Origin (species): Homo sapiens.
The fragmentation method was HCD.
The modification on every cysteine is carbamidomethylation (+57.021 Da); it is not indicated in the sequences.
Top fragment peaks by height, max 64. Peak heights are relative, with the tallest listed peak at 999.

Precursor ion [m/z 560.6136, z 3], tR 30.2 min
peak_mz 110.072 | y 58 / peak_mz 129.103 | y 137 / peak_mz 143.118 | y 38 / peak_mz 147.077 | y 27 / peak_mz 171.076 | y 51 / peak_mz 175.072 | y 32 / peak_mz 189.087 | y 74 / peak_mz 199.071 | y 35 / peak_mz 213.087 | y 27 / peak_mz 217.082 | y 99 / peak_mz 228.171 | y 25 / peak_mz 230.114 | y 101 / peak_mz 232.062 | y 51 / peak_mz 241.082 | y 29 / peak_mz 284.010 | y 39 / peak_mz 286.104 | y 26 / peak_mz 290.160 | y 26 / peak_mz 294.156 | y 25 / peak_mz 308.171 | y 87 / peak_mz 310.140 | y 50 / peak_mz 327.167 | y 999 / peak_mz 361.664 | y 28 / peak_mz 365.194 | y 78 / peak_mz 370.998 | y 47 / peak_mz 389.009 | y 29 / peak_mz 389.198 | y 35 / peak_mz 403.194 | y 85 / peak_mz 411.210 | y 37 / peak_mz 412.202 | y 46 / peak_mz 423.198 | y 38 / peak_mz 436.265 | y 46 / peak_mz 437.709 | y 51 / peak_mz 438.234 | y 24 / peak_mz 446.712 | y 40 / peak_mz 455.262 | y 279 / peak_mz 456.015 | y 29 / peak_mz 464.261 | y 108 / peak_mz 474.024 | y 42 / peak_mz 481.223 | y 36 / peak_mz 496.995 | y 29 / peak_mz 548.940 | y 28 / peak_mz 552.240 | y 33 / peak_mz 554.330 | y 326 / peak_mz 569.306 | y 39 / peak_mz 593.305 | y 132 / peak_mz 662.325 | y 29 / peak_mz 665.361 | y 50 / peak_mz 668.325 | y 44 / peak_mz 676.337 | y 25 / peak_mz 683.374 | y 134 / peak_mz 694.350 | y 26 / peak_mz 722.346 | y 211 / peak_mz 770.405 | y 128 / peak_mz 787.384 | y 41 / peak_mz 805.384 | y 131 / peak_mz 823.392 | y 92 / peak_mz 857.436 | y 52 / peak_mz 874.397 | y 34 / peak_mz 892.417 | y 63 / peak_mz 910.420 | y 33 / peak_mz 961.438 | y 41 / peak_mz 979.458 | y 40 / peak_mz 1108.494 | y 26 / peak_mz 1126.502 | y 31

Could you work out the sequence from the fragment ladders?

The precursor m/z of 560.6136 at charge 3+ translates to a neutral mass of 1678.819 Da.

From a start of water plus a proton (19.018), the y ions read from the C-terminal end:
y2 230.114: +211.096 = a gap, perhaps N + P
y3 327.167: +97.053 = P
y4 455.262: +128.095 = K
y5 554.330: +99.068 = V
y6 683.374: +129.044 = E
y7 770.405: +87.031 = S
y8 857.436: +87.031 = S
From the last y ion up to MH+: 822.39 = a stretch of undetermined residues

b-ion ladder, read starting at the N-terminus, from a single proton (1.007):
b(n) 308.171: +307.164 = a stretch of undetermined residues
b(n) 365.194: +57.023 = G
b(n) 464.261: +99.067 = V
b(n) 593.305: +129.044 = E
b(n) 722.346: +129.041 = E
b(n) 823.392: +101.046 = T
b(n) 910.420: +87.028 = S
b(n) 1126.502: +216.082 = a gap, perhaps D + T, or E + S

Combined: [gap 307.164]GVEETSSEVKP[gap 211.096]. These steps give only the mass of each gap.

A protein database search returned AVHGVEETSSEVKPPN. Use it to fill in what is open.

307.164 = AVH (calculated 307.164)
211.096 = PN (calculated 211.096)
Its calculated mass is 1678.816 Da, and the precursor gives 1678.819.

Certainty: 0.99
Annotated peaks: 110.072 is immonium H, 143.118 is a2, 147.077 is int SS-CO, 171.076 is int TS-H2O, 175.072 is int SS, 189.087 is int TS, 199.071 is int SE-H2O, 213.087 is y2-NH3, 217.082 is int SE, 228.171 is int VK, 230.114 is y2, 290.160 is b3-H2O, 294.156 is int VHG, 308.171 is b3, 310.140 is y3-NH3, 327.167 is y3, 365.194 is b4, 403.194 is b8-H2O++, 412.202 is b8++, 423.198 is int HGVE, 436.265 is a5, 438.234 is y4-NH3, 446.712 is b9-H2O++, 455.262 is y4, 464.261 is b5, 554.330 is y5, 593.305 is b6, 665.361 is y6-H2O, 668.325 is b13-H2O++, 683.374 is y6, 694.350 is a7, 722.346 is b7, 770.405 is y7, 805.384 is b8-H2O, 823.392 is b8, 857.436 is y8, 892.417 is b9-H2O, 910.420 is b9, 979.458 is b10-H2O, 1108.494 is b11-H2O, 1126.502 is b11